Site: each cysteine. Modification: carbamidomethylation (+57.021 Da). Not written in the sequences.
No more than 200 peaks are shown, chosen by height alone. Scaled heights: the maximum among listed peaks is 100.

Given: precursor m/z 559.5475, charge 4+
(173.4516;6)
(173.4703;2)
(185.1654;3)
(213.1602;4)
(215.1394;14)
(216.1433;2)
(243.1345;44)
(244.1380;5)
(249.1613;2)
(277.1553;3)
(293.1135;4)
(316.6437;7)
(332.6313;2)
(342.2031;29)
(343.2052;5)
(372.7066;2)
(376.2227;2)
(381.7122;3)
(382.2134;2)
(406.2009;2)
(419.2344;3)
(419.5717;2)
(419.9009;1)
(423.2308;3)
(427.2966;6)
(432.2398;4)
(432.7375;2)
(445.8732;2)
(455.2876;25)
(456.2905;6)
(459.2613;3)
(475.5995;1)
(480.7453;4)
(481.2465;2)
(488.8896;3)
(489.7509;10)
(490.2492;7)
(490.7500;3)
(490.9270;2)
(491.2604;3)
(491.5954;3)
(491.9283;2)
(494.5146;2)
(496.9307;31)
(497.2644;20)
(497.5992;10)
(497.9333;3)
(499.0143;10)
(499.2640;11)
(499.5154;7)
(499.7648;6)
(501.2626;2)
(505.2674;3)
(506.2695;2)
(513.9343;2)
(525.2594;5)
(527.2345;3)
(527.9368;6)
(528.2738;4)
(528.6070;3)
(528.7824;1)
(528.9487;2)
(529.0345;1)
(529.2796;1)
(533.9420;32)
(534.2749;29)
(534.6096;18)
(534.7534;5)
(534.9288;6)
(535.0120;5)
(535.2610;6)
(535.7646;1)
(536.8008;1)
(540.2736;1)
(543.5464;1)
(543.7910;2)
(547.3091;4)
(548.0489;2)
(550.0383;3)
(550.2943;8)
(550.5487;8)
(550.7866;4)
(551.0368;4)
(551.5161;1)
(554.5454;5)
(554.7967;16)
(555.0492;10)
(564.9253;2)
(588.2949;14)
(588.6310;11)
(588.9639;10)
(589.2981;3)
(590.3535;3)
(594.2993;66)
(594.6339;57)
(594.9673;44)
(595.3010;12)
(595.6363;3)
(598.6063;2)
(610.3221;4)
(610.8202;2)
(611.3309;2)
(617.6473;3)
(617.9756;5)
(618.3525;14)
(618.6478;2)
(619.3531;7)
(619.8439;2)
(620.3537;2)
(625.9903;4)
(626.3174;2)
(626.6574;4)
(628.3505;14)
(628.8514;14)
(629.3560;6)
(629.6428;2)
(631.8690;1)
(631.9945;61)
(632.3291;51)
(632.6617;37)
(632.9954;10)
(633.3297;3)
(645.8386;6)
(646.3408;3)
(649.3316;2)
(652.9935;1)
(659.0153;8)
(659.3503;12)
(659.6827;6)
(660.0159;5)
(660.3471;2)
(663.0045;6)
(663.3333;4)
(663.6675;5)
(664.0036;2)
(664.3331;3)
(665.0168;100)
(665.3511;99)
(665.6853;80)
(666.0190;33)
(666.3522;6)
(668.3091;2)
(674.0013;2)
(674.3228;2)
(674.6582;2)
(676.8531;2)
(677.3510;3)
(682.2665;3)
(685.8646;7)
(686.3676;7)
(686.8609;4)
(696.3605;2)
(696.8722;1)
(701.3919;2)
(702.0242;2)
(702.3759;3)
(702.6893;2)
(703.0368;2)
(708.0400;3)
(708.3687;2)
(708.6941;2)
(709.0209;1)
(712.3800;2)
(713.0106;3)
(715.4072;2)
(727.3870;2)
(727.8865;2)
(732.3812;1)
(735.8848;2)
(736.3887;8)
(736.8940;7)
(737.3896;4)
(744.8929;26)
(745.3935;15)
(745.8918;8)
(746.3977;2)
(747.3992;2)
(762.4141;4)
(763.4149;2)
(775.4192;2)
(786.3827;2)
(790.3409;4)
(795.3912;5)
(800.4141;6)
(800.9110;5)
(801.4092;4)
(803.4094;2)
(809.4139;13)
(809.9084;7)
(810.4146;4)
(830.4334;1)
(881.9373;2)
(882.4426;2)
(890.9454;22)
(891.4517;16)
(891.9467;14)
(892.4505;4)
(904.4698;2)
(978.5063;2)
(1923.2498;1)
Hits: {"IEVLYT[+27.9949]PTAM[+15.9949]IRPEPAHPR": "likely"}
Fragment matches:
  536.80 y9++
  610.32 y10++
  645.84 y11++
  696.36 y12++
  744.89 y13++
  496.93 y13+++
  809.41 y14++
  890.95 y15++
  594.30 y15+++
  631.99 y16+++
  665.02 y17+++
  499.01 y17++++
  243.13 b2
  342.20 b3
  455.29 b4
  618.35 b5
  735.88 y13-H2O++
  800.41 y14-H2O++
  881.94 y15-H2O++
  215.14 a2
  590.35 a5
  543.55 p-CH4SO++++
  555.05 p-H2O++++
  185.17 internal-VL-CO
  213.16 internal-VL
  249.16 internal-LY-CO
  277.16 internal-LY
  293.11 internal-YT[+27.9949]
  376.22 internal-VLY
  406.20 internal-LYT[+27.9949]
  505.27 internal-EVLY
  686.37 internal-PTAM[+15.9949]IR
  216.14 a2 isotope
  244.14 b2 isotope
  343.21 b3 isotope
  456.29 b4 isotope
  497.26 y13+++ isotope
  497.60 y13+++ 2nd isotope
  497.93 y13+++ 3rd isotope
  499.26 y17++++ isotope
  499.52 y17++++ 2nd isotope
  499.76 y17++++ 3rd isotope
  506.27 internal-EVLY isotope
  594.63 y15+++ isotope
  594.97 y15+++ 2nd isotope
  595.30 y15+++ 3rd isotope
  610.82 y10++ isotope
  619.35 b5 isotope
  620.35 b5 2nd isotope
  632.33 y16+++ isotope
  632.66 y16+++ 2nd isotope
  633.00 y16+++ 3rd isotope
  646.34 y11++ isotope
  665.35 y17+++ isotope
  665.69 y17+++ 2nd isotope
  666.02 y17+++ 3rd isotope
  745.39 y13++ isotope
  745.89 y13++ 2nd isotope
  746.40 y13++ 3rd isotope
  800.91 y14-H2O++ isotope
  801.41 y14-H2O++ 2nd isotope
  809.91 y14++ isotope
  810.41 y14++ 2nd isotope
  882.44 y15-H2O++ isotope
  891.45 y15++ isotope
  891.95 y15++ 2nd isotope
  892.45 y15++ 3rd isotope

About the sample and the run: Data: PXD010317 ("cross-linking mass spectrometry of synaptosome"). Taxon: Mus musculus. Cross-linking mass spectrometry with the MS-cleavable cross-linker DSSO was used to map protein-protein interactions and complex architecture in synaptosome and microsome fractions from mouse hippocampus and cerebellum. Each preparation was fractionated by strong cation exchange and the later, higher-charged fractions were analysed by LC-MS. Proteins were subjected to digestion with trypsin. Measured on LTQ Orbitrap Elite (CID).